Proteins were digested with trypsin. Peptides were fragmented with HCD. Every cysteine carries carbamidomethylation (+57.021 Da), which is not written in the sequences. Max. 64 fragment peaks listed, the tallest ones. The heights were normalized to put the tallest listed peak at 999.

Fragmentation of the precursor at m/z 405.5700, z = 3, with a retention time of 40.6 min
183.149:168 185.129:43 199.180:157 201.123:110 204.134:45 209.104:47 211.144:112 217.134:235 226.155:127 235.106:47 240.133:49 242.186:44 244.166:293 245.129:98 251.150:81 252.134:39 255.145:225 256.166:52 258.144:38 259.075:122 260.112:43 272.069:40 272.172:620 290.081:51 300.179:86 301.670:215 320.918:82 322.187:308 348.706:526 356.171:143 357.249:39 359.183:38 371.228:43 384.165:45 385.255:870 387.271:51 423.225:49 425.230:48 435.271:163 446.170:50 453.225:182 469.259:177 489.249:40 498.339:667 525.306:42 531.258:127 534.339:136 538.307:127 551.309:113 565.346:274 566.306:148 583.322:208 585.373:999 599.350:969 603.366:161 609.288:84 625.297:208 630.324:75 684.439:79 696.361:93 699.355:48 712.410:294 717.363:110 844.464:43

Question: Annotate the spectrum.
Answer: 272.172 [y2], 385.255 [y3], 498.339 [y4], 585.373 [y5], 684.439 [y6], 844.464 [y7], 551.309 [y9 2+], 242.186 [b2], 371.228 [b3], 531.258 [b4], 630.324 [b5], 717.363 [b6], 359.183 [b6 2+], 255.145 [y2-NH3], 699.355 [b6-H2O]

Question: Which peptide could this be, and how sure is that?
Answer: LKECVSILPR (99%)

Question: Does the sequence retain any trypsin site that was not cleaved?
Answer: The sequence shows 1: after K2.